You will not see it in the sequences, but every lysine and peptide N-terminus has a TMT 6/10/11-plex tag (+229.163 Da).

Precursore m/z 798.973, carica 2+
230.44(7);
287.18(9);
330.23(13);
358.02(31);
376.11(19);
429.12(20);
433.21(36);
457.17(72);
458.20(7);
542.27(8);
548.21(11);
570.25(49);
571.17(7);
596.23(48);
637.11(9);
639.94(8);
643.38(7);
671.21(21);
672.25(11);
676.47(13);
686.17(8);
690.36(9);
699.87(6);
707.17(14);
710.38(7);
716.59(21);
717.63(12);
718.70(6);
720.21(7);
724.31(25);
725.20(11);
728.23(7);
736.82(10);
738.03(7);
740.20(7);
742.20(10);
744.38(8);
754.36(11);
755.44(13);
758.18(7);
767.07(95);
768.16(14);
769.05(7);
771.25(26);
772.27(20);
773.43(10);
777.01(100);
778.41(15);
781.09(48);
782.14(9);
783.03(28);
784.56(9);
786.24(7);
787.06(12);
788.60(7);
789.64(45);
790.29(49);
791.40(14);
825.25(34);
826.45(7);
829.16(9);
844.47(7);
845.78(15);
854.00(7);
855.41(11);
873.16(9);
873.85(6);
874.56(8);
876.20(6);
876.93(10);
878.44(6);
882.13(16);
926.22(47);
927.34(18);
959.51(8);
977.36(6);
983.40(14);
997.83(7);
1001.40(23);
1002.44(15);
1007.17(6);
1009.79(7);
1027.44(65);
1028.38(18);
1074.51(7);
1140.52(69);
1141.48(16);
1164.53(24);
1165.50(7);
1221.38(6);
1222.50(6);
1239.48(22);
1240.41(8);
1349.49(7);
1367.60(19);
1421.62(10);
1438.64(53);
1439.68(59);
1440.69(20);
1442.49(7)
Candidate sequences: {"GAVLTTTQYGK": "high, 99%"}
Observed mass: 1595.931 Da; Residues whose order the peaks leave open: none
Peak assignments:
ion	m/z
b1	287.18
a2	330.23
b2	358.02
y1	376.11
a3	429.12
y2	433.21
b3	457.17
b3 isotope	458.20
a4	542.27
b4	570.25
b4 isotope	571.17
y3	596.23
a5	643.38
b5	671.21
b5 isotope	672.25
y4-NH3	707.17
y4	724.31
y4 isotope	725.20
a6	744.38
b6-H2O	754.36
parent-H2O++	789.64
y5	825.25
y5 isotope	826.45
b7-H2O	855.41
y6	926.22
y6 isotope	927.34
b8-H2O	983.40
b8	1001.40
b8 isotope	1002.44
y7	1027.44
y7 isotope	1028.38
y8	1140.52
y8 isotope	1141.48
b9	1164.53
b9 isotope	1165.50
y9	1239.48
y9 isotope	1240.41

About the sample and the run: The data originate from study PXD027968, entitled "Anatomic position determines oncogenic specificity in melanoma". Organism(s): Homo sapiens. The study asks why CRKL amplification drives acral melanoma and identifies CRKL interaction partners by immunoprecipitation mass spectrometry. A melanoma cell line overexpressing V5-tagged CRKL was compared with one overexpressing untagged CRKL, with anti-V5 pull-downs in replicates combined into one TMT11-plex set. Recorded for this sample: strain: WM3918; material: melanoma cells; genotype: CRKL overexpression; extract: anti-V5 immunoprecipitation; multiplexed groups: V5-tagged CRKL bait (6 replicates) and untagged CRKL control (5 replicates). The proteins underwent trypsin digestion. Acquisition: CID on Orbitrap Fusion Lumos. The fragment scans are low resolution (about ±0.5 m/z).